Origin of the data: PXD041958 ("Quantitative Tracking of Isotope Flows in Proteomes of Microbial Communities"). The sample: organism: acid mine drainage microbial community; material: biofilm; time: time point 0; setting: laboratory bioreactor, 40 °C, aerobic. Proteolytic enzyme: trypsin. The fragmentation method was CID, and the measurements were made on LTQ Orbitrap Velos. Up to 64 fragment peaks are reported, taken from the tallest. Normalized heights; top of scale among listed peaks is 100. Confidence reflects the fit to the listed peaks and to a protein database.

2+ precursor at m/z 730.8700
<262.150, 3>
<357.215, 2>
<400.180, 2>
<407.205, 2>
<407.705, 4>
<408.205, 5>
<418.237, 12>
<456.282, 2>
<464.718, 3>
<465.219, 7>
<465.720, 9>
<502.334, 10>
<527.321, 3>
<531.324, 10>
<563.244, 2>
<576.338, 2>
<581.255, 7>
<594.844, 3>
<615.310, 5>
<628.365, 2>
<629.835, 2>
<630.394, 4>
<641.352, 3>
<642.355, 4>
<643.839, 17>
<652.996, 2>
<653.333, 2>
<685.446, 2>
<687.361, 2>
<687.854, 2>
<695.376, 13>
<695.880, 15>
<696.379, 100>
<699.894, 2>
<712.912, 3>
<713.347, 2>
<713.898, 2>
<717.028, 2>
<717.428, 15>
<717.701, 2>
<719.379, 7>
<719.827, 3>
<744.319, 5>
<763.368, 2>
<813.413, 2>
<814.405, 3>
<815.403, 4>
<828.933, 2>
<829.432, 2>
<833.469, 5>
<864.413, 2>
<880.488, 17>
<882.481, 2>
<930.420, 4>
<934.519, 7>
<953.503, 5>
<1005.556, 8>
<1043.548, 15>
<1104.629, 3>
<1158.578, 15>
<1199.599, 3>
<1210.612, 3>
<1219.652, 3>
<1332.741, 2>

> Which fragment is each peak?
ion	m/z
y2+	262.150
int. SVLG	357.215
b4-H2O+	400.180
y4+	418.237
y5+	531.324
b5-H2O+	563.244
b5+	581.255
y6+	630.394
y11++	643.839
y12++	687.361
y7+	717.428
b6+	744.319
y8+	880.488
b8+	930.420
y9+	1043.548
y10+	1158.578
b11+	1199.599

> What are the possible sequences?
SSKDYYSVLGVSR (prob. 99%)

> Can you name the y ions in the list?
y2, y4, y5, y6, y7, y8, y9, y10, y11 and y12.

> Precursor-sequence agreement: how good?
We calculate m/z 730.8726, so the error is -3.6 ppm.

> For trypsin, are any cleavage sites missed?
n = 1; after K3.